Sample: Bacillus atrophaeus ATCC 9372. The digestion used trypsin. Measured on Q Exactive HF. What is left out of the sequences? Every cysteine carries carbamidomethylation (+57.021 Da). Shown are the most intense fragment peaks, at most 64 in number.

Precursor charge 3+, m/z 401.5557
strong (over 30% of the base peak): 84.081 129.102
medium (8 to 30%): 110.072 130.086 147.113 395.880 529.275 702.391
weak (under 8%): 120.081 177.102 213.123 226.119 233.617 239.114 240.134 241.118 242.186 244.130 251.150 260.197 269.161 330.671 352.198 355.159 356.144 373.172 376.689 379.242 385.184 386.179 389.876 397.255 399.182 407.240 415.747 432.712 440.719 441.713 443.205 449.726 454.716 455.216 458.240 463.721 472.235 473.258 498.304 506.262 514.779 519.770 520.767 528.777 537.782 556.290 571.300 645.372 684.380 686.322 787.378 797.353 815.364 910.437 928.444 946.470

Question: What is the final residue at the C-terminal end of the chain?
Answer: Lysine, written K.

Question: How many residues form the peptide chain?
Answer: Residue count: 10.

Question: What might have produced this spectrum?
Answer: KEDKGFTHLK
Match confidence: 0.99

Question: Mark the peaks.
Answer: {"immonium K-17": 84.08, "immonium H": 110.07, "immonium F": 120.08, "y1-18": 129.10, "y1-17": 130.09, "y1": 147.11, "b2-18": 240.13, "b2-17": 241.12, "y2-18": 242.19, "y2": 260.20, "THL internal": 352.20, "b3-18": 355.16, "b3-17": 356.14, "b3": 373.17, "y3-18": 379.24, "p-17(3+)": 395.88, "y3": 397.26, "y7(2+)": 415.75, "GFTH internal": 443.21, "b8-17(2+)": 463.72, "b8(2+)": 472.24, "y8(2+)": 473.26, "y4": 498.30, "b9-18(2+)": 519.77, "b9(2+)": 528.78, "b9(2+) M+1": 529.28, "y9(2+)": 537.78, "y5": 645.37, "y6-18": 684.38, "y6": 702.39}

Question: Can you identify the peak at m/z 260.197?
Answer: m/z: 260.197 | Ion: y2 | Description: the last 2 residues (LK), charge 1+

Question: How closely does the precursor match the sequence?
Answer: The calculated m/z equals 401.5558; accordingly, the error equals -0.2 ppm.

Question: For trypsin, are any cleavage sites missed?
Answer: Missed sites: 2, after K1 and K4.